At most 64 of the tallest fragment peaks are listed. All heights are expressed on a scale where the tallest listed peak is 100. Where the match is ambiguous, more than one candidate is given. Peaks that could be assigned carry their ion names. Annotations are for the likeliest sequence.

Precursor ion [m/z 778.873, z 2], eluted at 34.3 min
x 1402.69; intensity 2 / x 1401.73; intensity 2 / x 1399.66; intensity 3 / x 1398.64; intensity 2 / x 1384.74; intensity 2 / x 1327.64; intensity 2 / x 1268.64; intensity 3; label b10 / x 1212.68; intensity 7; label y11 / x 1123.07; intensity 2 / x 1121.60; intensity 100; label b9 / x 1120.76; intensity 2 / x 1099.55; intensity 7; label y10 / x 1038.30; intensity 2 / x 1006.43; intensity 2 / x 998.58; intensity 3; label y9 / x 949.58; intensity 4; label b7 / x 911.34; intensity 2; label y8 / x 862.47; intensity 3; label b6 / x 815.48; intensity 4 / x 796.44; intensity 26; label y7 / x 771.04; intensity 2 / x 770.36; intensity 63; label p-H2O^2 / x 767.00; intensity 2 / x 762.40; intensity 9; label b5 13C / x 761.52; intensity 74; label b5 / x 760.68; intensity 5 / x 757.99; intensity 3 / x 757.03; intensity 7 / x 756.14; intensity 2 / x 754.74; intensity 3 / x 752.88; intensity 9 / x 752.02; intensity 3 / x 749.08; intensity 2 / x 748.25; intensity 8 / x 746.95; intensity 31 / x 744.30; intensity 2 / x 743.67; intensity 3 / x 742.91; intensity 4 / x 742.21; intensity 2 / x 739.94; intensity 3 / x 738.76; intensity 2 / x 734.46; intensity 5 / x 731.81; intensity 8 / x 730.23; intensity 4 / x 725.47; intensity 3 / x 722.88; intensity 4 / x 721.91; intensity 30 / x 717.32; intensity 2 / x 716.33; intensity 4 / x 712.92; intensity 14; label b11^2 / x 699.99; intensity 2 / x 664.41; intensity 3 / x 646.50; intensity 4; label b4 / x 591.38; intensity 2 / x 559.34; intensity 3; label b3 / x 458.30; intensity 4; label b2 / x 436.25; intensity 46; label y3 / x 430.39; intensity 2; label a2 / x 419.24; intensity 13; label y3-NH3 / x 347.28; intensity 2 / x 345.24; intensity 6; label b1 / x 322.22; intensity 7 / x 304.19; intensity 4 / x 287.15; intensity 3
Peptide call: [TMT6plex]-DITSDTSGDFRN
Reliability: 99%
Other possibilities: none
Mods: a TMT 6/10/11-plex tag on the N-terminus | Molecular formula: C61[13C]4H102N17[15N]O26 | Bonds covered: 10 of 11 | Termini: one end was not made by the enzyme | Order not shown by the fragments: G8-D9

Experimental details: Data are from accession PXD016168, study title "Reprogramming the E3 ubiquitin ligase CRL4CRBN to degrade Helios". The sample analysed here came from Homo sapiens. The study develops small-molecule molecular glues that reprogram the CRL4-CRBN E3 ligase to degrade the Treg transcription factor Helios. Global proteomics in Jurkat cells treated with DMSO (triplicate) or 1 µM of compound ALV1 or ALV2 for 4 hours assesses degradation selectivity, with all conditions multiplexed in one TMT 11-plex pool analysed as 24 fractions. Enzyme used for proteolysis: trypsin. The measurements used Orbitrap Fusion Lumos as the mass spectrometer and CID for fragmentation. The fragment scans are low resolution (about ±0.5 m/z).